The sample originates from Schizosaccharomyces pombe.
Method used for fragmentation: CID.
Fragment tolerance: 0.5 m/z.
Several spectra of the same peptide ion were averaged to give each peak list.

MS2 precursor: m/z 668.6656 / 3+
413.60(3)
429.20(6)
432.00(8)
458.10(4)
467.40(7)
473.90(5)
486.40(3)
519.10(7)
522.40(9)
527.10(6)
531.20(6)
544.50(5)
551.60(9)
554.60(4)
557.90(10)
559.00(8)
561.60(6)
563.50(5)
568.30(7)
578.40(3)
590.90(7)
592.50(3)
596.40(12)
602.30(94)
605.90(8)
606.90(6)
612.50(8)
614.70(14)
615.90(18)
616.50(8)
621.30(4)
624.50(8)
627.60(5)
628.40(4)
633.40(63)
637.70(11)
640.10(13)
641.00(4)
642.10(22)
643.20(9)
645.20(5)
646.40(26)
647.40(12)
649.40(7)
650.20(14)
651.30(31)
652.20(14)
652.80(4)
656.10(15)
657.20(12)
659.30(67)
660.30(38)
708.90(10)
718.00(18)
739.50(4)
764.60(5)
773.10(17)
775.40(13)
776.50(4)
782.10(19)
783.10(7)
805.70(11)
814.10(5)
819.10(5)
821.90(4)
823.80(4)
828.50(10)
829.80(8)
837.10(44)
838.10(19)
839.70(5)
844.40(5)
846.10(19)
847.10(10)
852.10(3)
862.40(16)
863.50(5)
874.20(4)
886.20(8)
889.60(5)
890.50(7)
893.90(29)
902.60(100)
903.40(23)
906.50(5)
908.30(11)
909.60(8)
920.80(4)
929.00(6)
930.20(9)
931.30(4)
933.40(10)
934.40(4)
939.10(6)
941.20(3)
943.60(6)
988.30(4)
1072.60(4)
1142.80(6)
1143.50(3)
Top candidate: SILQEHSLYASESFQHK, probability 99%
Formula: C89H134N24O29
Intensity explained: 30%
Cleavages seen: 7 of 16
Source protein: MAP kinase kinase kinase win1 (win1, O74304)
Position in protein: 430-446
Organism: Schizosaccharomyces pombe
Fragment ions:
y15++ 902.60
y15+++ 602.30
y14-H2O++ 837.10
y5+ 646.40
y13++ 782.10
y14++ 846.10
y7+ 862.40
y6+ 775.40
y5+ isotope 647.40
y8+ 933.40
y7+ isotope 863.50
y8+ isotope 934.40
y6+ isotope 776.50